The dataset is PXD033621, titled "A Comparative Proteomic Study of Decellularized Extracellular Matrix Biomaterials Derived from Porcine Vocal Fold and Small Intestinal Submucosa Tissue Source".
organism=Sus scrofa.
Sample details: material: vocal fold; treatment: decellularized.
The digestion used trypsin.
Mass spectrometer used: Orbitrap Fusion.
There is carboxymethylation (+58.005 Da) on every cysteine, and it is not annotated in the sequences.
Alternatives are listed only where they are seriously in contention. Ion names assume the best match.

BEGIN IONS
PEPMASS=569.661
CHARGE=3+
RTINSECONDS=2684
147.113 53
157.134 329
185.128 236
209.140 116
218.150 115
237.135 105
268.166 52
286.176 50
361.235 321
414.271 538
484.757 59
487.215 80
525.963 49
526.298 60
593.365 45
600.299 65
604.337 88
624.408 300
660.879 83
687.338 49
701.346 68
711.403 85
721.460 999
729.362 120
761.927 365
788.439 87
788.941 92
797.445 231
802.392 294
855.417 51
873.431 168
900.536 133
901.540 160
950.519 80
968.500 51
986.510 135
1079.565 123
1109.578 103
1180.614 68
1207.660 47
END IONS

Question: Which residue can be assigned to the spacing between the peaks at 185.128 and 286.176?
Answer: Peak-to-peak difference 101.048; matches threonine (T), residue mass 101.048.

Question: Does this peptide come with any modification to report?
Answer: Negative.

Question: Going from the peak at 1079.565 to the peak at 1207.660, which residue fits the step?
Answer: Taking the difference yields 128.095, in agreement with lysine (K), residue mass 128.095.

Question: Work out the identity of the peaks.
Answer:
147.113	y(1)
157.134	a(2)
185.128	b(2)
218.150	y(2)
268.166	b(3)-H2O
286.176	b(3)
361.235	y(7)++
414.271	y(4)
484.757	b(9)-H2O++
487.215	int(KEND)
604.337	y(11)++
624.408	y(6)
660.879	y(12)++
711.403	y(13)++
721.460	y(7)
761.927	y(14)++
788.439	y(15)-H2O++
788.941	y(15)-H2O++ M+1
797.445	y(15)++
968.500	b(9)-H2O
986.510	b(9)
1079.565	y(10)
1180.614	b(11)
1207.660	y(11)

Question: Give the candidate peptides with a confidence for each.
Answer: IATTLKENDPPIPVAK [almost certain]

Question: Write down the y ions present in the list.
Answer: y1, y2, y4, y6, y7, y10, y11, y12, y13, y14 and y15.

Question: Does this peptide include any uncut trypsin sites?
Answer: 1 missed: after K6.

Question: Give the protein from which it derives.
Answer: Protein disulfide-isomerase (A0A8D0U721), residues 150 to 165 (shared; other genes: 5).

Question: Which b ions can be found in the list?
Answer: b2, b3, b9 and b11.